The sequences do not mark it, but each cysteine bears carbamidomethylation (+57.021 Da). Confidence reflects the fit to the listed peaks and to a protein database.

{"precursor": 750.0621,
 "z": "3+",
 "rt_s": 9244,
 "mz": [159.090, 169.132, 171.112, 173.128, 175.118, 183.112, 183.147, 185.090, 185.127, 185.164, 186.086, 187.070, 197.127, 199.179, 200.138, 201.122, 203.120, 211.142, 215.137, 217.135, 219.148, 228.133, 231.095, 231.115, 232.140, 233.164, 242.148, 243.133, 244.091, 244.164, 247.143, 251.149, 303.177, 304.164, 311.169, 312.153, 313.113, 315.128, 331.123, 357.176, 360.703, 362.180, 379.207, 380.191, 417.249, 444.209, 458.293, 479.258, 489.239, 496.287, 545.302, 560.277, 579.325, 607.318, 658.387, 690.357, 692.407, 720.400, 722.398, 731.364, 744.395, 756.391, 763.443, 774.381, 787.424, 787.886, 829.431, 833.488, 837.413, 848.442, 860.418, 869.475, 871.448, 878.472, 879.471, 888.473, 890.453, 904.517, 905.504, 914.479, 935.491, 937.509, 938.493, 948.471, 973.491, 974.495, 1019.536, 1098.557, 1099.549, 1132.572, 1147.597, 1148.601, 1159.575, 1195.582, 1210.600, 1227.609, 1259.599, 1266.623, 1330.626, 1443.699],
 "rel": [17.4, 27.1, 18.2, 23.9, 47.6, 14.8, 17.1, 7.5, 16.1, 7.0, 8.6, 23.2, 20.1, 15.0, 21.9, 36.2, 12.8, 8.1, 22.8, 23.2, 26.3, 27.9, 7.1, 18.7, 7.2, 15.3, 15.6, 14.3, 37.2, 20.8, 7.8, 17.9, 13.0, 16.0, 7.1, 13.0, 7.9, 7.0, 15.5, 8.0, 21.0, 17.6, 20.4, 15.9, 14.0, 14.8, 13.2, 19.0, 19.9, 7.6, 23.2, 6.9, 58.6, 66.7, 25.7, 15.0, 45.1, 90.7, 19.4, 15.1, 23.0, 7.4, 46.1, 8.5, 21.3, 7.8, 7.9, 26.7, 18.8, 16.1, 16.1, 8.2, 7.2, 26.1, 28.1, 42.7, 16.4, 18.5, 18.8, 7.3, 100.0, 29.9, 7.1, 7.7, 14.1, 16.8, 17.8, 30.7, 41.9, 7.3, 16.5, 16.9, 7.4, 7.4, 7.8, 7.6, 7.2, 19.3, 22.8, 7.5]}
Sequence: FVEDLKESIAEVTELEQIR [99%]
Formula: C99H162N24O35 | Taxon: Mus musculus | Precursor neutral mass: 2247.164 Da | Order taken from the database: F1-V2, E3-D4, L5-S8, I9-A10, E11-V12, E16-I18
Explained peaks:
175.118: y1
888.473: y7
1099.549: y9-NH3
1098.557: y9-H2O
879.471: y15²⁺
219.148: a2
658.387: y5
545.302: y4
744.395: precursor-NH3³⁺
787.424: y6
731.364: b13²⁺
247.143: b2
948.471: b8
1132.572: b10
871.448: y7-NH3

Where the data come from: Material from Mus musculus was analysed. Conditions of this sample: treatment: proximity labeling with Lamp1 bait. The proteins underwent trypsin digestion. The measurements used Q Exactive as the mass spectrometer and HCD for fragmentation.